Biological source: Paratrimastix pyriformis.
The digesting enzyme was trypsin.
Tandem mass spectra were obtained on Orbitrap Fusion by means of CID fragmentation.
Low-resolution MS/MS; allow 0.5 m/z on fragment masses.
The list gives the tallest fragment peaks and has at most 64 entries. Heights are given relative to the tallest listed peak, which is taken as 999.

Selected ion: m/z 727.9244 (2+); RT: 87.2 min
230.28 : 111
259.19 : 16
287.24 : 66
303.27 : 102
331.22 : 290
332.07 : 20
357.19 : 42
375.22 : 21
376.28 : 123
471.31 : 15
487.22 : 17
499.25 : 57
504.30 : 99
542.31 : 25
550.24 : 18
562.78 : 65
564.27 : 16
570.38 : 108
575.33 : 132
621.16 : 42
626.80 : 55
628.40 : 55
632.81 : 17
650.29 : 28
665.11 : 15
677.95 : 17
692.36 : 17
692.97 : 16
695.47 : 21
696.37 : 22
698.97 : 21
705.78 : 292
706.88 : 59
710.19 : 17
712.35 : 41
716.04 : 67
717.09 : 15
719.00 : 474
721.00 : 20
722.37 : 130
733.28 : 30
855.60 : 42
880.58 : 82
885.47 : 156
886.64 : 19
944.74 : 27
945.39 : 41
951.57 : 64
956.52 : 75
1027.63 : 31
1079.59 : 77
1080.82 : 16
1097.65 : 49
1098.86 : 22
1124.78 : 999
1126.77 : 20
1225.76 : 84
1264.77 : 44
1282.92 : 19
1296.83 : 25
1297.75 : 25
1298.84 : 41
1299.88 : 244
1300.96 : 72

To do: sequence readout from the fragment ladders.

The neutral mass is 1453.834 Da for the 2+ precursor at m/z 727.9244.

The y ions, taken from the C-terminus, build up from water plus a proton (19.018):
y1 376.28: +357.26 = K(+229.16)
y2 504.30: +128.02 = Q
y3 575.33: +71.03 = A
y4 722.37: +147.04 = F
y5 885.47: +163.10 = Y
y6 956.52: +71.05 = A
y7 1027.63: +71.11 = A
y8 1124.78: +97.15 = P
How far from the last y ion to MH+? 330.06 = T with the terminal +229.16

Here is the b series, read from the N-terminus and starting from a proton (1.007):
b1 331.22: +330.21 = T with the terminal +229.16
b3 499.25: +168.03 = a gap that could be A + P
b4 570.38: +71.13 = A
b5 733.28: +162.90 = Y
b6 880.58: +147.30 = F
b7 951.57: +70.99 = A
b8 1079.59: +128.02 = Q
Subtract the last b ion from the whole peptide (MH+, less water): 357.24 = K(+229.16)

The assignment is [+229.1629]-TPAAYFAQK[+229.1629], and calculation gives its mass as 1453.833 Da.

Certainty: almost certain, 99%
Peak assignments:
a1	303.27
b1	331.22
y1	376.28
a3	471.31
b3	499.25
y2	504.30
a4	542.31
y8++	562.78
b4	570.38
y3	575.33
prec-H2O++	719.00
y4	722.37
b5	733.28
b6	880.58
y5	885.47
y5 M+1	886.64
b7	951.57
y6	956.52
y7	1027.63
b8	1079.59
y8	1124.78